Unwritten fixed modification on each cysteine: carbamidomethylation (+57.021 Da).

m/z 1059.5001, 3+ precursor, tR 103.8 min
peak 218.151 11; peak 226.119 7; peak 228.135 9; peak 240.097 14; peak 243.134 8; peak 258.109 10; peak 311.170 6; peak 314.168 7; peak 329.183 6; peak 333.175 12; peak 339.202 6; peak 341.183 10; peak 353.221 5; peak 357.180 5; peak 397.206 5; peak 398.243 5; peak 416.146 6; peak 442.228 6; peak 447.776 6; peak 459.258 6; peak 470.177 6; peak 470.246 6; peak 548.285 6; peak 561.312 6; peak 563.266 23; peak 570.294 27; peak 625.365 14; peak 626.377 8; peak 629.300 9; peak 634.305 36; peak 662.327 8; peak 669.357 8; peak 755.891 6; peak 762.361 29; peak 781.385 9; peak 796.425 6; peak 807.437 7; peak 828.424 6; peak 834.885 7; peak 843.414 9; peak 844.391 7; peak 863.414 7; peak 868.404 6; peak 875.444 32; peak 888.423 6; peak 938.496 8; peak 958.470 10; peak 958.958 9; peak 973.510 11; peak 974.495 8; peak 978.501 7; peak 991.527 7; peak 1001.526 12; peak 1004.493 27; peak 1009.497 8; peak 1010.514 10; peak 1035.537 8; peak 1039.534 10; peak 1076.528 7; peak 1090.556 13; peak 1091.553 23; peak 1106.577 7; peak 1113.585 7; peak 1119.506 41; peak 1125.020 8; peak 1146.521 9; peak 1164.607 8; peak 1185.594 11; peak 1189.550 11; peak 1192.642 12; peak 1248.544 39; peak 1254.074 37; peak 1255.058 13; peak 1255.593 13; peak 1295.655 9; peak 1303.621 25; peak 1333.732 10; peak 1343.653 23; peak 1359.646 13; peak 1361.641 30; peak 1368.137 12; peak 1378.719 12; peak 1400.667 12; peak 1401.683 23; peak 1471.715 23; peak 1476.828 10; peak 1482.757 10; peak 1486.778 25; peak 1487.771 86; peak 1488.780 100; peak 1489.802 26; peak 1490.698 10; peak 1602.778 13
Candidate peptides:
1) ALEQQVEEMRTQLEELEDELQATEDAK isolated at M+1 (90%)
Modifications: none
Elemental formula: C131H215N35O54S
Order taken from the database: A1-E3, M9-E14, T23-E24, A26-K27
Fragment matches:
y10 1119.506
y11 1248.544
y21++ 1254.074
y6 634.305
y8 875.444
y12 1361.641
y7 762.361
y9 1004.493
b5 570.294
y22++ 1303.621
y12-H2O 1343.653
y5 563.266
y3 333.175
y20++ 1189.550
y2 218.151
y13 1490.698
b14++ 843.414
b7-NH3 781.385
y19++ 1125.020
b6 669.357
b14-NH3++ 834.885
b3 314.168
b4 442.228

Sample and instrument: The analysed material came from Homo sapiens. The digesting enzyme was trypsin. The fragmentation method was HCD.